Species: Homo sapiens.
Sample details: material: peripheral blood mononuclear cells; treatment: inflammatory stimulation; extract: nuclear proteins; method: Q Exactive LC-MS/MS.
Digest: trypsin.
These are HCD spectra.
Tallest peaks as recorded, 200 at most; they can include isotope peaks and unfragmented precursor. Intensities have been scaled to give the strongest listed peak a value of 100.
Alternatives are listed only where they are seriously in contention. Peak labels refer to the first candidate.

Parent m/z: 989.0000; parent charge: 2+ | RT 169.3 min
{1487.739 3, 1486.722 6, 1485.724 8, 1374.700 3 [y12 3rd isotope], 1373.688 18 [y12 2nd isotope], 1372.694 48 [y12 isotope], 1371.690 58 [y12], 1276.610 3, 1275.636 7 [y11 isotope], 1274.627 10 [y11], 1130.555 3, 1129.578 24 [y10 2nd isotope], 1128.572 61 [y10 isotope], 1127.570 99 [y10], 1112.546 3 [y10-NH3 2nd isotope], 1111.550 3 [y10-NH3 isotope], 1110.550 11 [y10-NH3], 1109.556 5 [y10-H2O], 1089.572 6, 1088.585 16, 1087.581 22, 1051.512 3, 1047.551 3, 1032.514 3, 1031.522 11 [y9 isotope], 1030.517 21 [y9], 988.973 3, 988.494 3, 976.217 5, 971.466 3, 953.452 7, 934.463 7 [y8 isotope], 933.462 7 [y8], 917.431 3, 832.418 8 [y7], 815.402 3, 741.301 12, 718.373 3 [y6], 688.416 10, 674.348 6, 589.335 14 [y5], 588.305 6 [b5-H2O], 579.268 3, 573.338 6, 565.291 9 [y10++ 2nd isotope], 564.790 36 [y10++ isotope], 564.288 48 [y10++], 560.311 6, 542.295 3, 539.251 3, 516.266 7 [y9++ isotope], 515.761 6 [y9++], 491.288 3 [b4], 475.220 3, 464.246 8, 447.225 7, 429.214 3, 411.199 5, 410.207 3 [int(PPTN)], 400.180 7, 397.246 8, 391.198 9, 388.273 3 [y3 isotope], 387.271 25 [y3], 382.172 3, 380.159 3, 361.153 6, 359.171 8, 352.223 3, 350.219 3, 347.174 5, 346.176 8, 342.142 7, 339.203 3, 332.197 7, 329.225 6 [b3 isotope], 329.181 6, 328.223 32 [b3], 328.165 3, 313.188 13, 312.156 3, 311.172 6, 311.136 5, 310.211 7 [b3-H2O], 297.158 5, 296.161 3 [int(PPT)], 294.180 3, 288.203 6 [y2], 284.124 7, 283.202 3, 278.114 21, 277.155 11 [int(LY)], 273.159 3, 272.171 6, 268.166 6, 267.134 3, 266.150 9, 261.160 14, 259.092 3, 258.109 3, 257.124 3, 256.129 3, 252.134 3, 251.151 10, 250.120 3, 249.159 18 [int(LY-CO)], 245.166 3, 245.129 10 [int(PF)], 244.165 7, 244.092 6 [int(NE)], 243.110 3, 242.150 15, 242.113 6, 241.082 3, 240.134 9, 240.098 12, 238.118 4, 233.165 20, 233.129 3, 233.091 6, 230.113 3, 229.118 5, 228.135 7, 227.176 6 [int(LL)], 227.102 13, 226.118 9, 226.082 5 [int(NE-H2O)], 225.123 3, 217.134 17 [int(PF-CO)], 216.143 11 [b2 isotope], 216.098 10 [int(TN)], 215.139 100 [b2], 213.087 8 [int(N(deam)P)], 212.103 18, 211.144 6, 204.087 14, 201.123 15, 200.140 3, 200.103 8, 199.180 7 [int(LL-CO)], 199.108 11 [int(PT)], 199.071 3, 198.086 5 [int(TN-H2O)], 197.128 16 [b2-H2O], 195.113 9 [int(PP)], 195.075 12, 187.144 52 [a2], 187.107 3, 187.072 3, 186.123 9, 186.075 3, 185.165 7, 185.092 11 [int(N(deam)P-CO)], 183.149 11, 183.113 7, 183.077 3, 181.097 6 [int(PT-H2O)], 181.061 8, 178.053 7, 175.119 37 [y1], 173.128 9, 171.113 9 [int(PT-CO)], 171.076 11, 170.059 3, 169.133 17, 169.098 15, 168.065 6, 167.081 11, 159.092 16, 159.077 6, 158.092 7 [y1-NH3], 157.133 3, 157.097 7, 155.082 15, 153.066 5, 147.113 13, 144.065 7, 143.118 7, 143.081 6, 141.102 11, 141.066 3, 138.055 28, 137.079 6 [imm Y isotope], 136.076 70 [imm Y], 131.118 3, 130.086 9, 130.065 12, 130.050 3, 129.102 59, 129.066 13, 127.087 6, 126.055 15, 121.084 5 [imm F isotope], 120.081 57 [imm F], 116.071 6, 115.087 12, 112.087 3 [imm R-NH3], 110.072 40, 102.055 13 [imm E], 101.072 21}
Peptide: TLLYN(deam)PFPPTNESDVIR
ID confidence: 95%
Mods: deamidation on N5; Calculated mass: 1975.9891 Da; Share of listed intensity explained: 52%; Stretches of unproven order: T1-L2, S13-D14